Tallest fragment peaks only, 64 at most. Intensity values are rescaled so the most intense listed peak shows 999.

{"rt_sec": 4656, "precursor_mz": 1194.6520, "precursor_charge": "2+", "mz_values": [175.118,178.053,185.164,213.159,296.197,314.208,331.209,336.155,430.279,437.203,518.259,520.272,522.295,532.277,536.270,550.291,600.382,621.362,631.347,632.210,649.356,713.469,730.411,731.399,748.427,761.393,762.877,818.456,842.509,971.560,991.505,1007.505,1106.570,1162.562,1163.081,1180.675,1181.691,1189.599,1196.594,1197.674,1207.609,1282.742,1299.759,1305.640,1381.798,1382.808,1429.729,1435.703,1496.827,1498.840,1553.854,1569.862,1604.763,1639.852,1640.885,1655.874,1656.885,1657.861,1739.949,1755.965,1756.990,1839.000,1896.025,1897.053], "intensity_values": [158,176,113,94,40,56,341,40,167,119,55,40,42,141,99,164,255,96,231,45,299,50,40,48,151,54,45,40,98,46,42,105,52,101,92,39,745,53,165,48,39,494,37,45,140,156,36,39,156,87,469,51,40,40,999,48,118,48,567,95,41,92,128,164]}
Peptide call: unassigned
Measured neutral mass: 2387.289 Da

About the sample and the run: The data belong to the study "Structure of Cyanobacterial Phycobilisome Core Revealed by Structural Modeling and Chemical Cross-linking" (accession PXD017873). Organism(s): Synechocystis sp. PCC 6803 substr. GT-S. The study aims to model the structure of the cyanobacterial phycobilisome core and its coupling to the photosystems. Isolated phycobilisome core preparations were cross-linked with an isotope-coded cross-linker, and the cross-links were identified by mass spectrometry. The cross-link restraints were combined with homology modeling. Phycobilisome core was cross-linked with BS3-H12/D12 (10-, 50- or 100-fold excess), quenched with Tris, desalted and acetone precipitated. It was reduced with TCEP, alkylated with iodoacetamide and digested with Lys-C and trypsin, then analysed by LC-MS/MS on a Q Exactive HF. Conditions of this sample: treatment: BS3 chemical cross-linking. Peptides were generated by digestion with trypsin. Instrument of acquisition: Q Exactive HF.